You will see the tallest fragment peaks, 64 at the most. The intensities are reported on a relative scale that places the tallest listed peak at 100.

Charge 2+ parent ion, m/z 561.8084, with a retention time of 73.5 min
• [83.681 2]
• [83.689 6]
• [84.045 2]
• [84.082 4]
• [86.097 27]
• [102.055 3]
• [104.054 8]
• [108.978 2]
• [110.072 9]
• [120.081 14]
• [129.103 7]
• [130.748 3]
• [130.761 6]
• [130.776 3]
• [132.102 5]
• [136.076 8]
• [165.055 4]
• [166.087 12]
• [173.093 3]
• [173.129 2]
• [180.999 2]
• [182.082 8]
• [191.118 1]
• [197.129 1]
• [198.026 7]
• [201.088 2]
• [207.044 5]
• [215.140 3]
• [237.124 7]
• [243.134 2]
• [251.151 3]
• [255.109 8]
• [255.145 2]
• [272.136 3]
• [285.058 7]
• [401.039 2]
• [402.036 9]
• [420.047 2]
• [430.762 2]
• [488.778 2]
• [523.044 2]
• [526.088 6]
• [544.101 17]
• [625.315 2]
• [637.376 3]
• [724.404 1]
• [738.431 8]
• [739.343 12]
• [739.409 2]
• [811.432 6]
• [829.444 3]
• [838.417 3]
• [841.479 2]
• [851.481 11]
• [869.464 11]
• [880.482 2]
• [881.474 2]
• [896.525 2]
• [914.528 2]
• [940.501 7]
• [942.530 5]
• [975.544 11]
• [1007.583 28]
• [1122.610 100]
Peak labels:
- y1, 166.087
- y2, 237.124
- y5, 625.315
- y7, 851.481
- y8, 1007.583
- b2, 272.136
- b2-NH3, 255.109
- b5-NH3, 637.376
- b6-NH3, 738.431
- b7-NH3, 869.464
- b8-NH3, 940.501
- prec, 1122.610
- imm L/I, 86.097
- imm M, 104.054
- imm F, 120.081
Proposed sequence: DRLLRTMAF
Probability: 99%
Calculated monoisotopic mass: 1121.6015 Da; Mass error: +0.6 ppm; Cleavages seen: 5 of 8; Neutral mass: 1121.602 Da; Residues whose order the peaks leave open: R5-M7

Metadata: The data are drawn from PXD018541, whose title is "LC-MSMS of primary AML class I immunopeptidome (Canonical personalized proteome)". The sample originates from Homo sapiens. The sample: material: leukemic blasts; clinical group: acute myeloid leukemia; extract: MHC class I peptides. No protease was used to prepare these peptides. Acquired on Q Exactive HF.